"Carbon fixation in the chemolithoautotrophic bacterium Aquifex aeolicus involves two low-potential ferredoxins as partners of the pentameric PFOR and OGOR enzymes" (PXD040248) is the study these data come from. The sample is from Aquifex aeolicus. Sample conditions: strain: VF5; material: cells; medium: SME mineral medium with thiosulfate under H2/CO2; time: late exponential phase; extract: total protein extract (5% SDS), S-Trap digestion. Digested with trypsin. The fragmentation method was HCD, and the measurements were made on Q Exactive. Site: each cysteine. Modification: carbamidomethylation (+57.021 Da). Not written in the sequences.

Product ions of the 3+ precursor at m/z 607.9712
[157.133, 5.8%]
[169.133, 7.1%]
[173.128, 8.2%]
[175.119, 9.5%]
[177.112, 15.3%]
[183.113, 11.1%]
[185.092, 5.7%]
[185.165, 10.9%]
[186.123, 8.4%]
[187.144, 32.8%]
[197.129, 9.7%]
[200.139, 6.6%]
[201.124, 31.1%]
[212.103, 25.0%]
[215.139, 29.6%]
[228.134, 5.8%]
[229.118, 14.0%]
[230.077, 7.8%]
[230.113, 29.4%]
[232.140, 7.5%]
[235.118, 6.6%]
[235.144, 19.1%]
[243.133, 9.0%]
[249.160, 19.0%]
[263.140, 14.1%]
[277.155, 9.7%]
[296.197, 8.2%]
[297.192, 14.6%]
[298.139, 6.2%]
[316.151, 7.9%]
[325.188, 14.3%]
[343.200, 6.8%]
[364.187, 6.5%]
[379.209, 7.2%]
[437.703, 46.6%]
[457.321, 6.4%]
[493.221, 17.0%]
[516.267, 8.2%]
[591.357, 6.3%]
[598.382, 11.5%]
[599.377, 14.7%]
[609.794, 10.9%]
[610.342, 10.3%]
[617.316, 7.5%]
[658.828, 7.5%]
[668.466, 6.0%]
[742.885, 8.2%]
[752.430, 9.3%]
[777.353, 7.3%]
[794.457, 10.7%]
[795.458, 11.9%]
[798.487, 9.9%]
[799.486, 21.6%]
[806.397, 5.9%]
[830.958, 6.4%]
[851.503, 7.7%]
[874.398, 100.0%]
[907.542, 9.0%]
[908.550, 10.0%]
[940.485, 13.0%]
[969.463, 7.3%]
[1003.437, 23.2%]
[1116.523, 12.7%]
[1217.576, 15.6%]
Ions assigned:
- 175.119: y_1
- 232.140: y_2
- 379.209: y_3
- 516.267: y_4
- 617.316: y_5
- 777.353: y_6
- 874.398: y_7
- 437.703: y_7++
- 1003.437: y_8
- 1116.523: y_9
- 1217.576: y_10
- 658.828: y_11++
- 230.113: b_3
- 343.200: b_4
- 493.221: y_8-H2O++
- 212.103: b_3-H2O
- 325.188: b_4-H2O
- 364.187: internal YVT
Top hit: GATLYVTLEPCTHFGR
Assignment confidence: confident
Next best: none
Formula: C81H124N22O24S
Share of listed intensity explained: 40%
Cleavages seen: 13 of 15
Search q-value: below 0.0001
Protein match: Riboflavin biosynthesis protein RibD (ribD, O66534)
Residues whose order the peaks leave open: G1-T3